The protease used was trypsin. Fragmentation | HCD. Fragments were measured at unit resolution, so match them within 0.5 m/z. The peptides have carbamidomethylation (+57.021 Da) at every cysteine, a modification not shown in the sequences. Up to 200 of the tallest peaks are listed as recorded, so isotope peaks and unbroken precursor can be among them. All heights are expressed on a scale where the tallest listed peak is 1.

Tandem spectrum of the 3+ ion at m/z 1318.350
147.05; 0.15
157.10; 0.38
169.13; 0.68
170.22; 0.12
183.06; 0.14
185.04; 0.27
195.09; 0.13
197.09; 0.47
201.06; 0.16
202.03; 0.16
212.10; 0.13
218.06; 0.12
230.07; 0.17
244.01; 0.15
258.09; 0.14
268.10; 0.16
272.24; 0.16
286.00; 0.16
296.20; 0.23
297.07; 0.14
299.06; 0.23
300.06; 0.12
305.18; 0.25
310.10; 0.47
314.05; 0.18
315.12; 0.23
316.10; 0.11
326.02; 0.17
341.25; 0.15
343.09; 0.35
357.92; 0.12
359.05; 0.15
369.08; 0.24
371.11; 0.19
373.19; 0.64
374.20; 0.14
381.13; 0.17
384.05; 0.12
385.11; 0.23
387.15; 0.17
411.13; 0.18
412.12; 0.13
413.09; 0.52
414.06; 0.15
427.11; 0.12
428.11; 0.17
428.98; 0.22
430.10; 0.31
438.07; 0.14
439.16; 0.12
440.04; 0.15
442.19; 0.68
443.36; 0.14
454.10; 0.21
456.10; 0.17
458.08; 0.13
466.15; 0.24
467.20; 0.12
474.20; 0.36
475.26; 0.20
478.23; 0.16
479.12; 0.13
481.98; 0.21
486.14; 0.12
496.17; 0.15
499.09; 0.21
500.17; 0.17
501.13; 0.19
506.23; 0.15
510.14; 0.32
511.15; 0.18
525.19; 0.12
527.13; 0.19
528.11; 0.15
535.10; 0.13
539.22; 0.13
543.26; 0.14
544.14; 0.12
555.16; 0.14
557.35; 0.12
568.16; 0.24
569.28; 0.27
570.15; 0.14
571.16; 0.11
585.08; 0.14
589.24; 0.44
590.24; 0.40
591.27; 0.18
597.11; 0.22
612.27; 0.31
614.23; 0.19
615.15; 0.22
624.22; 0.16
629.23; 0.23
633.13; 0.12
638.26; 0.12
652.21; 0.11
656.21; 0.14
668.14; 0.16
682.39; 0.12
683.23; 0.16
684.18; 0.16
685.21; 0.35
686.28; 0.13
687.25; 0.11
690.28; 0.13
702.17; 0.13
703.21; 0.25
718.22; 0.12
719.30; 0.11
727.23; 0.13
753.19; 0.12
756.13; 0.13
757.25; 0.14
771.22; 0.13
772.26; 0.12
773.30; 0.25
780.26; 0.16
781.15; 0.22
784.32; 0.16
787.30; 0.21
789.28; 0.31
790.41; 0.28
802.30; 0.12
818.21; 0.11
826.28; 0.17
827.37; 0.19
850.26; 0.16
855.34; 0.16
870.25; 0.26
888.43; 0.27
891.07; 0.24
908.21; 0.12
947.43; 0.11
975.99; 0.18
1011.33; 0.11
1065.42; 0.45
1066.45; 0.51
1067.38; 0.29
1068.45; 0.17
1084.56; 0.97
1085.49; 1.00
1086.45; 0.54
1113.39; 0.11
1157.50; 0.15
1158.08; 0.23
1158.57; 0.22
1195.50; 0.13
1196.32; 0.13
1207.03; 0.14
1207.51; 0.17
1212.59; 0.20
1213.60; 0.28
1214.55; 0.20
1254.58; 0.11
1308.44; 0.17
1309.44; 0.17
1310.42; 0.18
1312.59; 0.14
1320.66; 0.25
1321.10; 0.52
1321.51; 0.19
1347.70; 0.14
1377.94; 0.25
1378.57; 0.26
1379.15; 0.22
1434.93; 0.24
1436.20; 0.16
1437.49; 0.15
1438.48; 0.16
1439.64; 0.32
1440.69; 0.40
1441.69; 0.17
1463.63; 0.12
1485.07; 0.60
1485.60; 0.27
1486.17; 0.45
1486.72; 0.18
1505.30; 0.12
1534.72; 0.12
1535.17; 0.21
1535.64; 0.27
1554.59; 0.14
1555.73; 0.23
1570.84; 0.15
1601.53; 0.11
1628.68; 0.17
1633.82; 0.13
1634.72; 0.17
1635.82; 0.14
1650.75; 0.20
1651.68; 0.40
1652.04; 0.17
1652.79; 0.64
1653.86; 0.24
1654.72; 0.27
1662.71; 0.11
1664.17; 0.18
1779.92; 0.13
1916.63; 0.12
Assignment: AISNNEADAVTLDGGLVYEAGLKPN(deam)NLKPVVAEFHGTK
ID confidence: weak, 55%
Runners-up: AISNNEADAVTLDGGLVYEAGLKPNN(deam)LKPVVAEFHGTK (very weak, 25%)
Explained peaks (top candidate):
m/z 147.05: y(1)
m/z 305.18: y(3)
m/z 442.19: y(4)
m/z 589.24: y(5)
m/z 718.22: y(6)
m/z 789.28: y(7)
m/z 888.43: y(8)
m/z 1084.56: y(10)
m/z 1212.59: y(11)
m/z 1439.64: y(13)
m/z 1651.68: y(15)
m/z 1779.92: y(16)
m/z 1377.94: y(26)++
m/z 1485.07: y(28)++
m/z 1085.49: y(31)+++
m/z 185.04: b(2)
m/z 629.23: b(6)
m/z 230.07: y(2)-H2O
m/z 1633.82: y(15)-H2O
m/z 369.08: b(4)-NH3
m/z 683.23: b(7)-NH3
m/z 157.10: a(2)
m/z 443.36: y(4) isotope